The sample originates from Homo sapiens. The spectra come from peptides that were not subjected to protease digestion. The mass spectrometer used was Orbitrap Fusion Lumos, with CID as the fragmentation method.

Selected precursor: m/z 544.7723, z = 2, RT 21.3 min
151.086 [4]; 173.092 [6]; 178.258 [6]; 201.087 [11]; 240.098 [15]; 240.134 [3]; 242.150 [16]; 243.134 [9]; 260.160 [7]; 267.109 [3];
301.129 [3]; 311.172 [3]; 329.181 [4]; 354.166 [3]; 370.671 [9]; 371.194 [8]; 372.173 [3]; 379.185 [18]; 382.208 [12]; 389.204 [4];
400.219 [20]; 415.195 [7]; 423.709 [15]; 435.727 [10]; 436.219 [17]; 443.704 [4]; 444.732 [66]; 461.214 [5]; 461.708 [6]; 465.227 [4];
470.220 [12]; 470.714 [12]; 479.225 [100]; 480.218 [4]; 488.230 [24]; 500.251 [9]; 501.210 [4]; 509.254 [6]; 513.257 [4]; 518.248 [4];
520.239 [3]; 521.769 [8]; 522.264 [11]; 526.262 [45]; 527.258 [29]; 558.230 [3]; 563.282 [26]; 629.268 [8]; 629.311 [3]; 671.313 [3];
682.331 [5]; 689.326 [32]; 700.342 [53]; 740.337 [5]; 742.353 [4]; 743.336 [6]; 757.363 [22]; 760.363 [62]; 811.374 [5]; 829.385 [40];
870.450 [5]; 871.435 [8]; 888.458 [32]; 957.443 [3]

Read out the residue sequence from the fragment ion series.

The precursor m/z of 544.7723 at charge 2+ translates to a neutral mass of 1087.530 Da.

Start at 19.018 (water plus a proton) and follow the y series from the C-terminus:
y2 260.160: +241.142 = a gap that may be L/I + Q (this step gives no order)
y3 389.204: +129.044 = E
y4 526.262: +137.058 = H
y5 689.326: +163.064 = Y
y6 760.363: +71.037 = A
y7 888.458: +128.095 = K
The gap from the last y ion to the whole peptide (MH+) is 200.08, which corresponds to a gap that may be A + E, or C + P (this step gives no order)

Starting from a proton (1.007), the b series reads from the N-terminus:
b2 201.087: +200.080 = a gap that may be A + E, or C + P (this step gives no order)
b3 329.181: +128.094 = K
b4 400.219: +71.038 = A
b5 563.282: +163.063 = Y
b6 700.342: +137.060 = H
b7 829.385: +129.043 = E
b8 957.443: +128.058 = Q
From the last b ion up to MH+ less water: 113.08 = L/I

From these steps alone: <gap 200.080>KAYHEQL. Any L could be I.

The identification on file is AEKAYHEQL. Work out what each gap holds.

200.080: AE, 200.080 by calculation
Its calculated mass is 1087.530 Da, and the precursor gives 1087.530.

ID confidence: 0.99
Explained peaks:
| m/z | ion |
|---|---|
| 173.09 | a2 |
| 201.09 | b2 |
| 242.15 | y2-H2O |
| 243.13 | y2-NH3 |
| 260.16 | y2 |
| 267.11 | internal-HE |
| 301.13 | internal-YH |
| 311.17 | b3-H2O |
| 329.18 | b3 |
| 371.19 | y3-H2O |
| 372.17 | y3-NH3 |
| 382.21 | b4-H2O |
| 389.20 | y3 |
| 400.22 | b4 |
| 415.20 | b7++ |
| 435.73 | y7-H2O++ |
| 436.22 | y7-NH3++ |
| 444.73 | y7++ |
| 470.22 | b8-H2O++ |
| 470.71 | b8-NH3++ |
| 479.23 | b8++ |
| 500.25 | y8-H2O++ |
| 501.21 | internal-AYHE |
| 509.25 | y8++ |
| 526.26 | y4 |
| 558.23 | internal-YHEQ |
| 563.28 | b5 |
| 671.31 | y5-H2O |
| 682.33 | b6-H2O |
| 689.33 | y5 |
| 700.34 | b6 |
| 742.35 | y6-H2O |
| 743.34 | y6-NH3 |
| 760.36 | y6 |
| 811.37 | b7-H2O |
| 829.39 | b7 |
| 870.45 | y7-H2O |
| 871.44 | y7-NH3 |
| 888.46 | y7 |
| 957.44 | b8 |